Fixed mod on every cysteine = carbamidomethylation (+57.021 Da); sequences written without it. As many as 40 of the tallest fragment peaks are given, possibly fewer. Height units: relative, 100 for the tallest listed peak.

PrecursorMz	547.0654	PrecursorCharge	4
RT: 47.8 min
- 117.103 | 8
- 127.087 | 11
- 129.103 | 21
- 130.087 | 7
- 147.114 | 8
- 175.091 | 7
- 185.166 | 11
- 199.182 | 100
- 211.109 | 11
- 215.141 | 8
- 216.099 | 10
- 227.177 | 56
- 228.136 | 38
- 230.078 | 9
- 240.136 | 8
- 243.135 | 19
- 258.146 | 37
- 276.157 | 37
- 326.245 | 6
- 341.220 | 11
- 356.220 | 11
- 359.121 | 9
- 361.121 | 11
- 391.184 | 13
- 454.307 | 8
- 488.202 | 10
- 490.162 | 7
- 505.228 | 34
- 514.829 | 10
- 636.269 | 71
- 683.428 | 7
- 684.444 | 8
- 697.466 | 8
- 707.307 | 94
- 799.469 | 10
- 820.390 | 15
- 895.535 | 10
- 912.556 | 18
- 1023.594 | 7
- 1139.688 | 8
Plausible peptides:
1. LIVQLDKKVISQIAMNDEK (99%)
Mods: none; Molecular formula: C96H169N25O30S; Error: +6.3 ppm; Protein: Sodium-dependent phosphate transport protein 2B (SLC34A2, O95436); Protein positions: 274-292; Organism: Homo sapiens
Annotation: 129.10 -> y1-H2O, 130.09 -> y1-NH3, 147.11 -> y1, 199.18 -> a2, 216.10 -> int SQ, 227.18 -> b2, 228.14 -> int VQ, 230.08 -> int ND, 258.15 -> y2-H2O, 276.16 -> y2, 326.25 -> b3, 341.22 -> int IVQ, 359.12 -> int NDE, 361.12 -> int MND, 391.18 -> y3, 454.31 -> b4, 488.20 -> y4-NH3, 490.16 -> int MNDE, 505.23 -> y4, 636.27 -> y5, 683.43 -> b12++, 707.31 -> y6, 820.39 -> y7

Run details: Sample origin: Homo sapiens. Proteins were proteolysed with trypsin. For these spectra the fragmentation method was HCD.